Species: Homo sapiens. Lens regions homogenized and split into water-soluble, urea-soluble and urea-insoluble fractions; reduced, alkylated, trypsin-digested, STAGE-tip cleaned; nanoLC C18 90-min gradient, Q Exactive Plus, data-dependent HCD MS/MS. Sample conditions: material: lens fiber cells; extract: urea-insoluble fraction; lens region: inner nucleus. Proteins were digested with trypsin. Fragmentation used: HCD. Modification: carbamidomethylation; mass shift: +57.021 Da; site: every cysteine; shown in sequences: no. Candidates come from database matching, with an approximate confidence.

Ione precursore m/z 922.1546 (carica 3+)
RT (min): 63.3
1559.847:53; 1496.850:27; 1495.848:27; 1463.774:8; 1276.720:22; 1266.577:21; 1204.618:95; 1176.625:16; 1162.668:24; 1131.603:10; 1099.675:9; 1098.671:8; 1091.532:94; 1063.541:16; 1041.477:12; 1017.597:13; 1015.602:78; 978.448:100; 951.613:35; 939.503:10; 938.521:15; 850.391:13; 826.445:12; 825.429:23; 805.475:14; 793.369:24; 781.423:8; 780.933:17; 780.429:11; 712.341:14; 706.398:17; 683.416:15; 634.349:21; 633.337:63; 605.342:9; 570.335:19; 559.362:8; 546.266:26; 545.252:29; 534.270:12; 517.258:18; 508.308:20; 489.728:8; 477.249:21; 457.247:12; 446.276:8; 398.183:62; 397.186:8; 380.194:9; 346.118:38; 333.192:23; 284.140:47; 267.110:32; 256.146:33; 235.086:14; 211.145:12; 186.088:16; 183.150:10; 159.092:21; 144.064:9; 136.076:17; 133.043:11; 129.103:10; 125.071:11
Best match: HEPIGVCGQIIPWNFPLVM(ox)LIWK via the M+1 peak
Confidence in the match: strong
Could also be: none
Modifications: oxidation on M19; From protein: Aldehyde dehydrogenase 1A1 (ALDH1A1, P00352); Protein's organism: Homo sapiens; Residues the ladder does not order: H1-E2, P3-I4, P12-W13, P16-L17, W22-K23
Ions assigned:
978.448  b9
1204.618  b11
1091.532  b10
1015.602  y8
633.337  b6
398.183  internal-PWN
1559.847  y12
284.140  internal-PW
346.118  internal-CGQ
256.146  internal-PW-28
267.110  b2
545.252  internal-PWNF
1496.850  y12-64 iso1
1495.848  y12-64
546.266  b10^2+
1162.668  y9
793.369  b7
333.192  y2
1276.720  y10
159.092  imm W
477.249  b4
508.308  y8^2+
570.335  internal-PLVM(ox)L
780.933  y12^2+ iso1
706.398  y5
1063.541  a10
186.088  internal-GQ
1176.625  a11
683.416  internal-PLVM(ox)LI
805.475  y6
850.391  b8
534.270  b5
211.145  internal-PI
457.247  internal-PLVM(ox)
780.429  y12^2+
133.043  imm C(cam)
129.103  y1-18
183.150  internal-PI-28
605.342  a6
1099.675  y9-64 iso1
559.362  y4
397.186  b7^2+
446.276  y3
489.728  b9^2+
1098.671  y9-64